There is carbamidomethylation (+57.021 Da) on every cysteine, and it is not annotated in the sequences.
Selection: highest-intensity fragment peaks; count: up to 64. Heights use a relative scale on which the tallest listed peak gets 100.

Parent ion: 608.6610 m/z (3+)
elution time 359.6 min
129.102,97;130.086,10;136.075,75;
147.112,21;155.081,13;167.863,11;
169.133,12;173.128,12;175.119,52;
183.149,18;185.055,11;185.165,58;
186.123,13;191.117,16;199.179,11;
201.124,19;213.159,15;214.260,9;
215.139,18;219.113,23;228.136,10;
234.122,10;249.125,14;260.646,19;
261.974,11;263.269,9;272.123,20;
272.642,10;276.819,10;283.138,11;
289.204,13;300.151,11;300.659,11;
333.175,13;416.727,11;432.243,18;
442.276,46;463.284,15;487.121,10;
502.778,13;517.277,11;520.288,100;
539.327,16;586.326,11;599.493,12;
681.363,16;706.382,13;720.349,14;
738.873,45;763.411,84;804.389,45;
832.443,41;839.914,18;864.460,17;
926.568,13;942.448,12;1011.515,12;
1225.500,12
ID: SKDLAAINFTGSVPTFR (good)
Mods: none
Formula: C82H130N22O25
Monoisotopic mass: 1822.9577 Da
Order not fixed by the main ion series: S1-A6, I7-N8, S12-V13, P14-F16
Assignments: y1 at 175.119, y4++ at 260.646, y4 at 520.288, b6 at 586.326, y6 at 706.382, y7 at 763.411, y8 at 864.460, y9 at 1011.515

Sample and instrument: The sample analysed here came from Trichoplax sp. H2. Cleaved with trypsin. Measured on Q Exactive (HCD).